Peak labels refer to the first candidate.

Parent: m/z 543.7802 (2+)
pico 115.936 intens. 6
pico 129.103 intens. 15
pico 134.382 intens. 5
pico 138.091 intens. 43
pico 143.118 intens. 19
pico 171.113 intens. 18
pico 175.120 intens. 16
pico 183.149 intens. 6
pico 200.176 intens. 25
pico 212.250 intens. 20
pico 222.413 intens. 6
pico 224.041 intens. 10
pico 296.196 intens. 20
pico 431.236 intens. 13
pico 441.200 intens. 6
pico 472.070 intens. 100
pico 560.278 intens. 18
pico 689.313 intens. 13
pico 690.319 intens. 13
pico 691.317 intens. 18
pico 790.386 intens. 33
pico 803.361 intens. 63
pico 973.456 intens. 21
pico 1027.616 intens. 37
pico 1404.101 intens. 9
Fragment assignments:
m/z 175.120: y1 +R
m/z 431.236: y3 +QQ
m/z 560.278: y4 +E
m/z 689.313: y5 +E
m/z 803.361: y6 +N
m/z 973.456: y8 +GI
m/z 171.113: b2 +LG
m/z 143.118: a2
Leading candidate: LGINEEQQR [99%]
Mods: none
Formula: C44H75N15O17
Mass error: -0.6 ppm
Explained intensity: 33%
Bonds covered: 7 of 8
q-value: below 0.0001

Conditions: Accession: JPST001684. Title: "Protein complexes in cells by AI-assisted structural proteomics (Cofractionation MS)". This one is from Bacillus subtilis subsp. subtilis str. 168. Cleavage enzyme: trypsin. Data were collected on Q Exactive.